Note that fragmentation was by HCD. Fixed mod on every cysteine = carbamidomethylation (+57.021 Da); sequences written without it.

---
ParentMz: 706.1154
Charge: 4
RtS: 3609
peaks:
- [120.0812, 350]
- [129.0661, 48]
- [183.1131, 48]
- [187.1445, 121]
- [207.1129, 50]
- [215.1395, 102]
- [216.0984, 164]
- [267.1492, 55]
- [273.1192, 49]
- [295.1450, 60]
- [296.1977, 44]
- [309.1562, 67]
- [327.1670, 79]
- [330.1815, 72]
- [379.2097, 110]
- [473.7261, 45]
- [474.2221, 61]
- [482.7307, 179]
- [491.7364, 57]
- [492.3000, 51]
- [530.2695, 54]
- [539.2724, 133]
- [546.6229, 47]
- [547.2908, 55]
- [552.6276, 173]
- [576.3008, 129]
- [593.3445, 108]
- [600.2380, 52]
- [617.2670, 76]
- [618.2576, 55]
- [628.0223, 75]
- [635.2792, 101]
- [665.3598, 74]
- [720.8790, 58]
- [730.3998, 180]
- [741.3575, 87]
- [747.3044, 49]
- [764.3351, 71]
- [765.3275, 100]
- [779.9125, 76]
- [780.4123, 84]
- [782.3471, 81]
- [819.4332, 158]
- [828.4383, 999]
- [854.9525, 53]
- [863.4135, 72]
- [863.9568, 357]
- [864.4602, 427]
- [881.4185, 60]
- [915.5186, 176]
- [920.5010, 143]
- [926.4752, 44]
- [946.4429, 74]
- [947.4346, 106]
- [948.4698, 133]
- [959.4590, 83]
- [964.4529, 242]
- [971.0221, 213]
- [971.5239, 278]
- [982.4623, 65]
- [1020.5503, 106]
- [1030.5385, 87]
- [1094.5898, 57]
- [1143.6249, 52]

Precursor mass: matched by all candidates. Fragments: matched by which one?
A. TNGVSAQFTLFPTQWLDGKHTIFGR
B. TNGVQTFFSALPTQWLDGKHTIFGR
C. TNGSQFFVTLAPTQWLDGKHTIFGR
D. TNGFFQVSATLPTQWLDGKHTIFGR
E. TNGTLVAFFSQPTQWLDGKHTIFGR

It's C: TNGSQFFVTLAPTQWLDGKHTIFGR. For the b and y ions, the match counts are 13 for A, 15 for B, 22 for C, 15 for D and 13 for E.

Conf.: confident
Fragment ions: 120.0812 = Imm-F, 187.1445 = int TL-CO, 215.1395 = int TL, 216.0984 = b2+, 267.1492 = int FF-CO, 273.1192 = b3+, 295.1450 = int FF, 309.1562 = int PTQ-H2O, 327.1670 = int PTQ, 379.2097 = y3+, 492.3000 = y4+, 552.6276 = y14+++, 576.3008 = y15+++, 593.3445 = y5+, 617.2670 = b6-H2O+, 618.2576 = b6-NH3+, 635.2792 = b6+, 665.3598 = y11++, 720.8790 = y12-NH3++, 730.3998 = y6+, 741.3575 = int PTQWLD, 764.3351 = b7-H2O+, 765.3275 = b7-NH3+, 779.9125 = y13++, 780.4123 = y13++ 13C, 782.3471 = b7+, 819.4332 = y14-H2O++, 828.4383 = y14++, 854.9525 = y15-H2O++, 863.4135 = b8-H2O+, 863.9568 = y15++, 864.4602 = y15++ 13C, 881.4185 = b8+, 915.5186 = y8+, 920.5010 = y16++, 964.4529 = b9-H2O+, 971.0221 = y17++, 971.5239 = y17++ 13C, 982.4623 = b9+, 1020.5503 = y18++, 1030.5385 = y9+, 1143.6249 = y10+